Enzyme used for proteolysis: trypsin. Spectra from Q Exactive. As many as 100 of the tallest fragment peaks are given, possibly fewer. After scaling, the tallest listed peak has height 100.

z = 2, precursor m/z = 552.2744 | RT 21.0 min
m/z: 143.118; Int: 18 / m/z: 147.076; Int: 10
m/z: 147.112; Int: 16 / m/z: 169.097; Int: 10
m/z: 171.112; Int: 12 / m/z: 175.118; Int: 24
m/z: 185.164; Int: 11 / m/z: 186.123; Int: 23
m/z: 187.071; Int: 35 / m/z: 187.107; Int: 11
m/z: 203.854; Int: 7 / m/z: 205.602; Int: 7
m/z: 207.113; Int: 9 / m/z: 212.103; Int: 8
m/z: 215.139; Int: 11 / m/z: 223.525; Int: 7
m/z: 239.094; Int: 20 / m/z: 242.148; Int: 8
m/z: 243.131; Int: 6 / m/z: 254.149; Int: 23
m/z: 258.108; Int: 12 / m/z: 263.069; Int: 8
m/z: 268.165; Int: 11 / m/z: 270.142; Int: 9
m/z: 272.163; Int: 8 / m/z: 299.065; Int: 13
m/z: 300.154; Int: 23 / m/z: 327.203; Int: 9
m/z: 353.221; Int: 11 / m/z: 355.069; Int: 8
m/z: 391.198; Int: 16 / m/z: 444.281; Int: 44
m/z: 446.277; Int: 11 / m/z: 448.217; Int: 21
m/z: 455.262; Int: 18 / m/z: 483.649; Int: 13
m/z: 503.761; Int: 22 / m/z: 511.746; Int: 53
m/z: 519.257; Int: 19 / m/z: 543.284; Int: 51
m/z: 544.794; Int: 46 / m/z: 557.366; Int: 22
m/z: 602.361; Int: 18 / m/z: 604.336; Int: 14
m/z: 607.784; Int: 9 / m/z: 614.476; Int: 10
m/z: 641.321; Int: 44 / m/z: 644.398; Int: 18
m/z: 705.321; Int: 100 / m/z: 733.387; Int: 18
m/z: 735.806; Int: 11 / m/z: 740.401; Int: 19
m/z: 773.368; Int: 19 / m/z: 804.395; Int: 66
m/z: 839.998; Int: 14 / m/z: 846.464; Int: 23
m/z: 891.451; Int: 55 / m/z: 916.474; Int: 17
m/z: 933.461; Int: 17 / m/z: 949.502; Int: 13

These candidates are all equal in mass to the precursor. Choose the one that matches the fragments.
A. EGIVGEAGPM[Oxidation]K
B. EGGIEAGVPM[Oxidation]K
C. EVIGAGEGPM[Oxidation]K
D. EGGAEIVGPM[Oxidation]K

A; EGIVGEAGPM[Oxidation]K. Counting the matched b and y ions gives 8 for A, 3 for B, 4 for C and 4 for D.

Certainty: confident, 98%
Peak labels: 147.112 is y1 | 187.071 is b2 | 258.108 is int. GEA | 272.163 is a3 | 300.154 is b3 | 327.203 is y3-CH4SO | 391.198 is y3 | 448.217 is y4 | 455.262 is y5-CH4SO | 519.257 is y5 | 641.321 is y7-CH4SO | 705.321 is y7 | 804.395 is y8